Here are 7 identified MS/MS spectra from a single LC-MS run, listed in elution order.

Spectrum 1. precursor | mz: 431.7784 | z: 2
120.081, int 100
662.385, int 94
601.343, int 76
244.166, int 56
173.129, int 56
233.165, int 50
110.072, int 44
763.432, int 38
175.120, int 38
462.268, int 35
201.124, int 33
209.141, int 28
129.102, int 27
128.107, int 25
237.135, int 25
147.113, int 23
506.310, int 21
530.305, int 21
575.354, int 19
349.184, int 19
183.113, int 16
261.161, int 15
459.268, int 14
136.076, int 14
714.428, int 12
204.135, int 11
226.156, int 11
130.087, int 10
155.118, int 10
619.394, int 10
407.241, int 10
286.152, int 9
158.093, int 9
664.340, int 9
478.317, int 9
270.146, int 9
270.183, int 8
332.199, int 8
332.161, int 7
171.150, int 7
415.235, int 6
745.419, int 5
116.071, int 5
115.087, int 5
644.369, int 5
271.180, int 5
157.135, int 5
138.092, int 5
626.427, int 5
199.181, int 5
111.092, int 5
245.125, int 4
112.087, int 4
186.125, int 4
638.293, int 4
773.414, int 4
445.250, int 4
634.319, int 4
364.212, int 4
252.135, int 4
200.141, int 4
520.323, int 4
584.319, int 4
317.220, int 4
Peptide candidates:
1. HVLGVIPK - high
Chemical formula: C41H71N11O9 | Calculated monoisotopic mass: 861.5436 Da
Annotated peaks:
y1: 147.113
y2: 244.166
y6: 626.427
b2: 237.135
b4: 407.241
b5: 506.310
b6: 619.394
y1-H2O: 129.102
y1-NH3: 130.087
y2-H2O: 226.156
a2: 209.141
a5: 478.317
internal-VLG: 270.183
imm H: 110.072

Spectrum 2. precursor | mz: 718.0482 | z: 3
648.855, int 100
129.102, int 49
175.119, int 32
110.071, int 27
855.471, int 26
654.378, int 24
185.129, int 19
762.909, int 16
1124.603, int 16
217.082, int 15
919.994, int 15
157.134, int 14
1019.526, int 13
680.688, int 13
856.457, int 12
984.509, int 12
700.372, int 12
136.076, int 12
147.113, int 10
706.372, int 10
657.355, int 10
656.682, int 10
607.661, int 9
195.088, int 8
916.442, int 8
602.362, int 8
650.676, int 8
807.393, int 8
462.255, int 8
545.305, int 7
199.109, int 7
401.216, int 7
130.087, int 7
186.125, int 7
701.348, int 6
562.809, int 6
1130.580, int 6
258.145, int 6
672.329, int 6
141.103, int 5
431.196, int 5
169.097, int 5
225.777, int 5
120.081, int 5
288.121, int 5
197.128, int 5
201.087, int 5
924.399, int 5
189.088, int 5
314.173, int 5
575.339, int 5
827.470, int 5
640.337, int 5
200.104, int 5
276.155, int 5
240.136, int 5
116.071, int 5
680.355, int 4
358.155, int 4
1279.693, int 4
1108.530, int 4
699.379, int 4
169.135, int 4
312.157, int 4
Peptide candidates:
1. LAEEGKLDPVVGRQDQIER - high
Chemical formula: C91H154N28O32 | Calculated monoisotopic mass: 2151.1284 Da
Annotated peaks:
y1: 175.119
y4: 545.305
y11 2+: 648.855
y12 2+: 706.372
y13 2+: 762.909
y15 2+: 855.471
y16 2+: 919.994
y17 2+: 984.509
y17 3+: 656.682
y18 3+: 680.355
b2: 185.129
b3: 314.173
y11-NH3: 1279.693
y11-NH3 2+: 640.337
a2: 157.134
internal-DPV: 312.157
Probably mixed in: TDAQSEEVISVEK, charge 2, m/z 717.85; its peaks: y1 147.113, b2 217.082, y2 276.155, b3 288.121, y4 462.255, y5 575.339, y9 1019.526

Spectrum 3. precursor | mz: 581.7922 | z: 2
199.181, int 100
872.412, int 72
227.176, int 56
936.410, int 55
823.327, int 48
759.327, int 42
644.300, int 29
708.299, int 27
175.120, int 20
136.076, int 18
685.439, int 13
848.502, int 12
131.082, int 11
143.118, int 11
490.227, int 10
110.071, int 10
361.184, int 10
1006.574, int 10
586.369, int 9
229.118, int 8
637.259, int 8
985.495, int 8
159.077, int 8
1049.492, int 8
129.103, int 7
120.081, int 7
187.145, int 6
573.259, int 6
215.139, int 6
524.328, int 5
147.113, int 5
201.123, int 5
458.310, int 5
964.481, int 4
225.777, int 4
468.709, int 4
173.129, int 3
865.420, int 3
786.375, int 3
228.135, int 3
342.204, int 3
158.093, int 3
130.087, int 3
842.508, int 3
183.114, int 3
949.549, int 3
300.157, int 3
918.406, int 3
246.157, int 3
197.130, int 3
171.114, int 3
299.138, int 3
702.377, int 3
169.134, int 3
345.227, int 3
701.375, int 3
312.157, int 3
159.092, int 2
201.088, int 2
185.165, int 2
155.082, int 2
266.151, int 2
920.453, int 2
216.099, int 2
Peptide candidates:
1. LLLDAM(ox)EGER - very high
Chemical formula: C48H83N13O18S | Calculated monoisotopic mass: 1161.5700 Da
Annotated peaks:
y1: 175.120
y3: 361.184
y4: 490.227
y5: 637.259
y6: 708.299
y7: 823.327
y8: 936.410
y8 2+: 468.709
y9: 1049.492
b2: 227.176
y1-NH3: 158.093
y6-CH4SO: 644.300
y7-CH4SO: 759.327
y8-CH4SO: 872.412
y8-H2O: 918.406
y9-CH4SO: 985.495
a2: 199.181
internal-LD-CO: 201.123
internal-LD: 229.118
internal-LDA: 300.157
internal-LLD: 342.204

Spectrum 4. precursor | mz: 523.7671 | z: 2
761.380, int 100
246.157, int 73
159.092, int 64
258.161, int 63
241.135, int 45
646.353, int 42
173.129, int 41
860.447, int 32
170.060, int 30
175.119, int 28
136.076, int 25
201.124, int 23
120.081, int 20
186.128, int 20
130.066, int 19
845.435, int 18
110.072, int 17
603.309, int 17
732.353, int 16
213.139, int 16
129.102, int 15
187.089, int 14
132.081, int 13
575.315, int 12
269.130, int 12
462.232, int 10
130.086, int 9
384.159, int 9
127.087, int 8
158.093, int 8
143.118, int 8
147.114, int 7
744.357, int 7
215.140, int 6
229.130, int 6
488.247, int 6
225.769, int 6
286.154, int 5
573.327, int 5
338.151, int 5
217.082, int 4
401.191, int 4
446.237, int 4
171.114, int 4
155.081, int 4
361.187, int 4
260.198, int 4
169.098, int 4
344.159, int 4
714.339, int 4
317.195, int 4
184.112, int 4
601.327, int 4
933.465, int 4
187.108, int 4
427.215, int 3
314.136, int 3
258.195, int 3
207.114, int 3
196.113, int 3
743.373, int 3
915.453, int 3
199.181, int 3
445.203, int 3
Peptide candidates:
1. WVDALTDAR - very high
Chemical formula: C46H71N13O15 | Calculated monoisotopic mass: 1045.5193 Da
Annotated peaks:
y1: 175.119
y2: 246.157
y3: 361.187
y4: 462.232
y5: 575.315
y6: 646.353
y7: 761.380
y8: 860.447
b2: 286.154
y1-NH3: 158.093
y2-NH3: 229.130
y3-NH3: 344.159
y4-NH3: 445.203
y7-H2O: 743.373
y7-NH3: 744.357
a2: 258.161
internal-LT: 215.140
internal-TD: 217.082
imm W: 159.092

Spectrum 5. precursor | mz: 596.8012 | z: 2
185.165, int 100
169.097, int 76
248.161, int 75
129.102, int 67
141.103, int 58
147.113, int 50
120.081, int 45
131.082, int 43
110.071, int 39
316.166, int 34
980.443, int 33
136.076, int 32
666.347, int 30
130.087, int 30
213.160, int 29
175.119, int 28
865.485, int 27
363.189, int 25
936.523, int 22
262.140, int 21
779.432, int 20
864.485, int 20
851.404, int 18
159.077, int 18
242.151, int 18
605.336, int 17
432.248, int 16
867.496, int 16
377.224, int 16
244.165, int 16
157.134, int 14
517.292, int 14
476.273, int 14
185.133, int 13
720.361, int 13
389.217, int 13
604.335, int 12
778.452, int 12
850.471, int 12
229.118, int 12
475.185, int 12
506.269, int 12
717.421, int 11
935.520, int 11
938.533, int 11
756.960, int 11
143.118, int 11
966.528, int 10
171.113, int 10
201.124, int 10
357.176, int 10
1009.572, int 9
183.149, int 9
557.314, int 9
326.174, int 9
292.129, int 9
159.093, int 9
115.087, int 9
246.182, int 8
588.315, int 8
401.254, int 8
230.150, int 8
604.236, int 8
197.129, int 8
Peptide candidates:
1. LVEMDVEMVK - very high
Chemical formula: C51H89N11O17S2 | Calculated monoisotopic mass: 1191.5879 Da
Annotated peaks:
y1: 147.113
y2: 246.182
y3: 377.224
y4: 506.269
y5: 605.336
y6: 720.361
y7: 851.404
y8: 980.443
b2: 213.160
y1-H2O: 129.102
y1-NH3: 130.087
y5-NH3: 588.315
a2: 185.165
internal-VEMD: 475.185
Probably mixed in: SAPAFIQLDTK, charge 2, m/z 595.82; its peaks: b2 159.077, y2 248.161, y3 363.189, y4 476.273, y5 604.335, y6 717.421, y7 864.485, y8 935.520

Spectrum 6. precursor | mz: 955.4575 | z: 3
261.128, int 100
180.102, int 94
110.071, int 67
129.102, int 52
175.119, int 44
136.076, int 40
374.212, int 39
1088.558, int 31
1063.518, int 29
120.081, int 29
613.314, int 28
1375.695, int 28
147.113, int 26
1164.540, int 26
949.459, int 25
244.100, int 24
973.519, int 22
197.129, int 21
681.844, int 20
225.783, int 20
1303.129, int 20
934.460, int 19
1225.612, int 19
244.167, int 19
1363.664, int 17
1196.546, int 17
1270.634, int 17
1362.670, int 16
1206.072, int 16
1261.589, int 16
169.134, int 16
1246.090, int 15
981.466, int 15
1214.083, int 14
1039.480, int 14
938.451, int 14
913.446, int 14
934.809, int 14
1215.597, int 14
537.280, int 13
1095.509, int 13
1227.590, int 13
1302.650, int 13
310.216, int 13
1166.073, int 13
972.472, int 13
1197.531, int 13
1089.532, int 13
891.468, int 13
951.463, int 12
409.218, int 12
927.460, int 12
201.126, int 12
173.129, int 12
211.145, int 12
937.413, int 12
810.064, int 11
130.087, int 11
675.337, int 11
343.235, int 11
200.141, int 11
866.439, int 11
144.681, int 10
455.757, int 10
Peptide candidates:
1. LM(ox)IVSDLDHTM(ox)VDHHDEENLSLLR - high
Chemical formula: C120H194N34O43S2 | Calculated monoisotopic mass: 2863.3480 Da
Annotated peaks:
y1: 175.119
y8: 973.519
y9: 1088.558
y10: 1225.612
y10 2+: 613.314
y11: 1362.670
y11 2+: 681.844
y16 2+: 981.466
y18 2+: 1095.509
y20 2+: 1196.546
y21 2+: 1246.090
b2: 261.128
b3: 374.212
b6: 675.337
y16-H2O 2+: 972.472
y18-CH4SO 2+: 1063.518
y20-CH4SO 2+: 1164.540
y21-CH4SO 2+: 1214.083
b2-CH4SO: 197.129
b3-CH4SO: 310.216
b16-H2O 2+: 937.413
precursor-H2O 3+: 949.459
imm H: 110.071
y11 M+1: 1363.664

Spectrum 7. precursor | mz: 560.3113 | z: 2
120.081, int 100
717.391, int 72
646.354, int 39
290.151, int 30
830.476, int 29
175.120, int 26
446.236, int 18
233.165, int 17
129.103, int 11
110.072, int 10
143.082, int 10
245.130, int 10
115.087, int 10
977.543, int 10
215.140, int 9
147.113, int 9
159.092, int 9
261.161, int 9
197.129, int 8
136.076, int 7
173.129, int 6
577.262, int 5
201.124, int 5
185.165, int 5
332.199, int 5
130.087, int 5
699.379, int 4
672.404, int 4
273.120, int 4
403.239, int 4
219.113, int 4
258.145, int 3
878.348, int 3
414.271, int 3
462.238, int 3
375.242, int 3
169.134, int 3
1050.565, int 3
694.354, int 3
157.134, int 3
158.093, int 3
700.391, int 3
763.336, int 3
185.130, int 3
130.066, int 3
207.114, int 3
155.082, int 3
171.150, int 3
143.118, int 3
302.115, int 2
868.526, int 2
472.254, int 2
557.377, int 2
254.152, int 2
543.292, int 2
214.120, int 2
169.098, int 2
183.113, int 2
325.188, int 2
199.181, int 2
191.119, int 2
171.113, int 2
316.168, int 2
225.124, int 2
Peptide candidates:
1. AAFLASLGVDR - very high
Chemical formula: C50H82N14O15 | Calculated monoisotopic mass: 1118.6084 Da
Annotated peaks:
y1: 175.120
y4: 446.236
y6: 646.354
y7: 717.391
y9: 977.543
b2: 143.082
b3: 290.151
b4: 403.239
b9: 830.476
y1-NH3: 158.093
y2-NH3: 273.120
y7-H2O: 699.379
b6-H2O: 543.292
a2: 115.087
a4: 375.242
internal-LG-CO: 143.118
internal-LA-CO: 157.134
internal-LG: 171.113
internal-SL-CO: 173.129
internal-SL-H2O: 183.113
internal-LA: 185.130
internal-AF-CO: 191.119
internal-SL: 201.124
internal-AF: 219.113
internal-FL-CO: 233.165
internal-SLG: 258.145
internal-FL: 261.161
internal-AFL: 332.199
imm F: 120.081

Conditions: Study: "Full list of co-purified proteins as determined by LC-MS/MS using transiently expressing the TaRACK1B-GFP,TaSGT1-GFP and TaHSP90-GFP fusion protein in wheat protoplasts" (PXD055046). Organism of origin: Triticum aestivum. Peptides were produced with trypsin as the protease. The peptide ions were fragmented by HCD.